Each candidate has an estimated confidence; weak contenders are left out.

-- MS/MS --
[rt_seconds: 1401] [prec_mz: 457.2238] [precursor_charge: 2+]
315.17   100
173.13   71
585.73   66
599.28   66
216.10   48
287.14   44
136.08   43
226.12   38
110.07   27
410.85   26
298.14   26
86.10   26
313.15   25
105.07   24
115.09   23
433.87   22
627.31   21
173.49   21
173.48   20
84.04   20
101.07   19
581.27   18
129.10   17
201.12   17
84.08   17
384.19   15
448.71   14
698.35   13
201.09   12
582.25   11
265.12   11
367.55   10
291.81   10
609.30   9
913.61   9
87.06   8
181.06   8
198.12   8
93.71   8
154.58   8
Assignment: SQAPSQPQA 98%
Modified residues: none | Calculated mass: 912.4301 Da | Precursor mass error: +3.2 ppm | Protein: POU domain, class 6, transcription factor 1 (POU6F1, Q14863) | Protein positions: 100-108 | Taxon: Homo sapiens | Order not shown by the fragments: S1-Q2, S5-Q6, P7-A9
Peaks accounted for: 315.17 is y3, 627.31 is y6, 698.35 is y7, 216.10 is b2, 287.14 is b3, 384.19 is b4, 599.28 is b6, 201.09 is y2-NH3, 298.14 is y3-NH3, 609.30 is y6-H2O, 581.27 is b6-H2O, 582.25 is b6-NH3, 448.71 is parent-NH3^2, 313.15 is int PSQ, 84.04 is Imm-Q-NH3, 101.07 is Imm-Q

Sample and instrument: Sample: Homo sapiens. Experimental condition: run type: fraction series; strain: SK-N-MC expressing HLA-A*02:01; material: cells; health: Ewing sarcoma; treatment: interferon gamma; dose: 100 IU/mL; time: 24 h; extract: HLA class I peptides (bb7.2 immunoprecipitation); fraction: 7. Prep note: protease digestion skipped. Fragment spectra were generated by HCD and measured on Orbitrap Fusion.